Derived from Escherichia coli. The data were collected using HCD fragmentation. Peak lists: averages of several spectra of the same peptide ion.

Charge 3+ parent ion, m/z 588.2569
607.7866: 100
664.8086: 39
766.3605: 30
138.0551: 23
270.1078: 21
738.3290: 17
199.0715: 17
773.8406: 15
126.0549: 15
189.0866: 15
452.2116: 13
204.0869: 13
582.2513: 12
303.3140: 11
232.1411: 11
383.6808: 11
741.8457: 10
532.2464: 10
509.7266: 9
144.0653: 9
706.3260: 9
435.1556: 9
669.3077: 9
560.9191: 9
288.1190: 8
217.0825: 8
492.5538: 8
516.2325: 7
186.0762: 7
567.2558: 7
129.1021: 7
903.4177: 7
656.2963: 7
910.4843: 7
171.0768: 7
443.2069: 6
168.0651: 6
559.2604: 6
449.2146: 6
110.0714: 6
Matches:
* (+58.01)-GTAM(+15.99)NPVDHPHGGGEGR 99%
Modifications: carboxymethylation on the N-terminus and oxidation on M4; Molecular formula: C70H107N25O27S; Calculated mass: 1761.7489 Da; Share of listed intensity explained: 78%; Species: Escherichia coli
Fragment annotation: 232.1411 y2, 532.2464 y6, 669.3077 y7, 766.3605 y8, 383.6808 y8²⁺, 903.4177 y9, 452.2116 y9²⁺, 509.7266 y10²⁺, 559.2604 y11²⁺, 607.7866 y12²⁺, 664.8086 y13²⁺, 738.3290 y14²⁺, 492.5538 y14³⁺, 773.8406 y15²⁺, 516.2325 y15³⁺, 217.0825 b2, 288.1190 b3, 435.1556 b4, 443.2069 y9-H2O²⁺, 656.2963 y13-NH3²⁺, 706.3260 y14-CH4SO²⁺, 741.8457 y15-CH4SO²⁺, 199.0715 b2-H2O, 270.1078 b3-H2O, 189.0866 a2, 582.2513 prec-H2O³⁺, 449.2146 internal-PVDH, 110.0714 Imm-H